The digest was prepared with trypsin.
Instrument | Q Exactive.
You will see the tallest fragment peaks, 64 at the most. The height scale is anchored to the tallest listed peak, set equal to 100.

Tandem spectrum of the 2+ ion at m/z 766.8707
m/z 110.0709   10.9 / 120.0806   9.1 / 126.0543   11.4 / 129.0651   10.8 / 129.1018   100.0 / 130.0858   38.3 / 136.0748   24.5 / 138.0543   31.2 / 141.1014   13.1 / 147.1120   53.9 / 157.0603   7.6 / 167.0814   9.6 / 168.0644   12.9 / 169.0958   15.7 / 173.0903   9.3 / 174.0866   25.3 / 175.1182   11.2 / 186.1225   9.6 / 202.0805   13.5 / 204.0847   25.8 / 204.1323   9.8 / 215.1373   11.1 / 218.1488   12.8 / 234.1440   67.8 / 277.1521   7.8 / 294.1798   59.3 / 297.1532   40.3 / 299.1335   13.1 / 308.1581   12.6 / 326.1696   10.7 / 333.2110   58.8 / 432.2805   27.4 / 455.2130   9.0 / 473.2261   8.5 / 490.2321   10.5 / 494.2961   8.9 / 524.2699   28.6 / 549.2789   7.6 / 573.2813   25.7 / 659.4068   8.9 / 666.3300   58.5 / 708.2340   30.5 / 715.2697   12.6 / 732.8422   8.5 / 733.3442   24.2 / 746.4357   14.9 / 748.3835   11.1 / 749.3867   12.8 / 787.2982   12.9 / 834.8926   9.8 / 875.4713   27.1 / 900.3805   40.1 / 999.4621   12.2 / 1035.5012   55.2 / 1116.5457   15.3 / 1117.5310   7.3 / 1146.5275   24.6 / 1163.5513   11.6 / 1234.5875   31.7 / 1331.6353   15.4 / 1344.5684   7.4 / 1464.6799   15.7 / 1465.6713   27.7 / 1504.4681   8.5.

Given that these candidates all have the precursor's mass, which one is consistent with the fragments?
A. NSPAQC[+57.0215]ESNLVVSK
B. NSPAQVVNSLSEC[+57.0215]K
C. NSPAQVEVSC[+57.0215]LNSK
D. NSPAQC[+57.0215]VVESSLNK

Option: A; peptide: NSPAQC[+57.0215]ESNLVVSK.

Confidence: 99%
Interpreted peaks:
mz,ion
129.1018,y1-H2O
130.0858,y1-NH3
141.1014,PA-CO internal
147.1120,y1
169.0958,PA internal
174.0866,a2
202.0805,b2
234.1440,y2
297.1532,PAQ internal
299.1335,b3
333.2110,y3
432.2805,y4
573.2813,y10-H2O++
659.4068,y6
666.3300,y12++
746.4357,y7
787.2982,b7
875.4713,y8
1035.5012,y9
1146.5275,y10-NH3
1163.5513,y10
1234.5875,y11
1331.6353,y12